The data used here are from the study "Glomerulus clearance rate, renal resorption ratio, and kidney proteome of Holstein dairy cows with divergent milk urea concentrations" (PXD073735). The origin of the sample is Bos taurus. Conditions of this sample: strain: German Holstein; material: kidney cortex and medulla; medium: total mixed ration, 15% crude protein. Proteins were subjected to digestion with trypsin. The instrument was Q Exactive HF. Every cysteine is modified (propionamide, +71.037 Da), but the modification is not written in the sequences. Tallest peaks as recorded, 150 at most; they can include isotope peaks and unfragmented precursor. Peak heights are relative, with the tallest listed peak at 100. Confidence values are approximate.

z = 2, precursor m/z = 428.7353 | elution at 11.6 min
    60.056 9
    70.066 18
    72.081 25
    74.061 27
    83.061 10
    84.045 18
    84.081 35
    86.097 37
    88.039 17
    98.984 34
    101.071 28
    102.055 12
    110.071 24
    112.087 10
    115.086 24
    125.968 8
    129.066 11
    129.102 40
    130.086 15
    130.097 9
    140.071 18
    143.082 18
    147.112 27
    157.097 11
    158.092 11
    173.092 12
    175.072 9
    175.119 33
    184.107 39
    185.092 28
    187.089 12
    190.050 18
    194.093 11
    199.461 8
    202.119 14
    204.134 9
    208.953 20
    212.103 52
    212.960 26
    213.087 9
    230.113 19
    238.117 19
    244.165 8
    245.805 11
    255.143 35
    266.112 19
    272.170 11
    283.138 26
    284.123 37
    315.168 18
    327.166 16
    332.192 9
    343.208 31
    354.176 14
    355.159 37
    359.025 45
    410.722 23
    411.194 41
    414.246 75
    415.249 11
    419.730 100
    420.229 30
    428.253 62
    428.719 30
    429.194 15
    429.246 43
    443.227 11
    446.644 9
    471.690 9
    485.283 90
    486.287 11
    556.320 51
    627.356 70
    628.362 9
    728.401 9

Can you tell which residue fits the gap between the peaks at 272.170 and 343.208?
Gap 71.038: alanine (A), residue mass 71.037.

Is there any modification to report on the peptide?
Modifications to report: none.

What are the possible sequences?
QTAAAAAPR (prob. 0.99)

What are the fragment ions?
P immonium 70.07; T immonium 74.06; Q-NH3 immonium 84.05; a1+ 101.07; R-NH3 immonium 112.09; AA-CO internal 115.09; AA internal 143.08; y1-NH3+ 158.09; TA internal 173.09; y1+ 175.12; a2+ 202.12; b2-H2O+ 212.10; b2-NH3+ 213.09; b2+ 230.11; y2-NH3+ 255.14; y2+ 272.17; b3-H2O+ 283.14; b3-NH3+ 284.12; TAAA internal 315.17; y3+ 343.21; b4-H2O+ 354.18; b4-NH3+ 355.16; y4+ 414.25; y4+ iso1 415.25; parent-H2O++ 419.73; parent-H2O++ iso1 420.23; b5+ 443.23; y5+ 485.28; y5+ iso1 486.29; y6+ 556.32; y7+ 627.36; y7+ iso1 628.36; y8+ 728.40

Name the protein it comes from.
Succinate dehydrogenase [ubiquinone] iron-sulfur subunit, mitochondrial (SDHB, Q3T189), residues 30 to 38.

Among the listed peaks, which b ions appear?
b2 and b5.

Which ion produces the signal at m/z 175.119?
m/z 175.119 is due to y1+, that is, the last residue (R), charge 1+.